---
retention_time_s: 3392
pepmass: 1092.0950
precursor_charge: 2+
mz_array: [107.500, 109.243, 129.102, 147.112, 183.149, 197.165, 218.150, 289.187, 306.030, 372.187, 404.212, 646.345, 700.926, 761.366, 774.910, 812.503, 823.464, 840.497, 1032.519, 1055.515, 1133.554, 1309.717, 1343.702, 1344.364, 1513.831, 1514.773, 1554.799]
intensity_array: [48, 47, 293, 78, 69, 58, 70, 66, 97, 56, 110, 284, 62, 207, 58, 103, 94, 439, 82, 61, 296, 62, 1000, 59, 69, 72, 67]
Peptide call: KILNNSGLPITSAIDLEDAAK - high, 99%
Modifications: none
Formula: C95H163N25O33
Monoisotopic mass: 2182.1845 Da
Precursor mass error: -4.2 ppm
Intensity explained: 72%
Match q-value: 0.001
Protein's organism: Homo sapiens
Measured neutral mass: 2182.175 Da
Residues the ladder does not order: K1-L8, P9-T11, S12-I14, L16-E17
Fragment annotation:
129.102 y(1)-H2O
147.112 y(1)
218.150 y(2)
289.187 y(3)
372.187 int(NSGL)
404.212 y(4)
646.345 y(6)
761.366 y(7)
812.503 a(8)
823.464 b(8)-NH3
840.497 b(8)
1032.519 y(10)
1343.702 y(13)

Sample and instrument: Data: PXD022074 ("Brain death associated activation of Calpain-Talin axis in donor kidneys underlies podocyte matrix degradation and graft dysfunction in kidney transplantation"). organism=Homo sapiens. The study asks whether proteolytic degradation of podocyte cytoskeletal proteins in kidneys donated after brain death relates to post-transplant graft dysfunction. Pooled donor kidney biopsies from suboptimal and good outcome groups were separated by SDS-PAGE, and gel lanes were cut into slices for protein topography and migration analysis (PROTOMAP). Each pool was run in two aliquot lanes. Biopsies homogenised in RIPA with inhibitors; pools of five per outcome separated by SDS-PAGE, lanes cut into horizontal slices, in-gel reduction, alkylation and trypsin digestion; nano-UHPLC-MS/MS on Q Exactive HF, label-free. The sample: run type: fraction series; material: kidney cortex biopsy, pooled; fraction: gel slice 15. Proteolysis: trypsin. Spectra were acquired on Q Exactive HF.